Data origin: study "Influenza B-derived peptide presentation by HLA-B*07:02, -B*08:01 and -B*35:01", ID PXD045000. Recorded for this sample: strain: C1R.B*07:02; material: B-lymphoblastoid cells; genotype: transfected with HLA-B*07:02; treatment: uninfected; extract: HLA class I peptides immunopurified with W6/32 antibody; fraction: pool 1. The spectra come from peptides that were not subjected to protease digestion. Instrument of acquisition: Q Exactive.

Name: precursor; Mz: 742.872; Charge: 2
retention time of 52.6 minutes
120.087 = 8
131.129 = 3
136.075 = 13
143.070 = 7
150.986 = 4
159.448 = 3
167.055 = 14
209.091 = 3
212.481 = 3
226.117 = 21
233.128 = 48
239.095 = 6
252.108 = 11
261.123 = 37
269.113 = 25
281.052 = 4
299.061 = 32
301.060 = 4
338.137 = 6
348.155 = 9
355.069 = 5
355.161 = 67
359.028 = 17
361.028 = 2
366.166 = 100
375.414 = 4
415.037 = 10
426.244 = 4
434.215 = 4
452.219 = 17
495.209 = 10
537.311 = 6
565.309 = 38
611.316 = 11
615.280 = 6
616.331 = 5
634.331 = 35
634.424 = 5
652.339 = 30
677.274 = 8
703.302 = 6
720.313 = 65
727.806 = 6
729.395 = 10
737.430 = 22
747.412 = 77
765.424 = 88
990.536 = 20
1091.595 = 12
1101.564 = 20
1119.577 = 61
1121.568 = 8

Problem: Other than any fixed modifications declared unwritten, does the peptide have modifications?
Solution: None to report.

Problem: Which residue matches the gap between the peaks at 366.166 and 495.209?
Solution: The gap comes to 129.043. The residue that fits is glutamate (E), residue mass 129.043.

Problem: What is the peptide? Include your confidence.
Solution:
1. HNSLLSLPQEPYS [99%]

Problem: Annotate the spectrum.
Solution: 136.075 = imm. Y, 226.117 = int(PQ), 233.128 = int(PY-CO), 252.108 = b2, 261.123 = int(PY), 269.113 = y2, 348.155 = y3-H2O, 355.161 = int(PQE), 366.166 = y3, 434.215 = b4-H2O, 495.209 = y4, 537.311 = a5, 565.309 = b5, 615.280 = int(PQEPY), 634.331 = b6-H2O, 652.339 = b6, 720.313 = y6, 737.430 = a7, 747.412 = b7-H2O, 765.424 = b7, 990.536 = b9, 1101.564 = b10-H2O, 1119.577 = b10

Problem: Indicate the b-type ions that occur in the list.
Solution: b2, b5, b6, b7, b9 and b10.

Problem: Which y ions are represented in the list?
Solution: y2, y3, y4 and y6.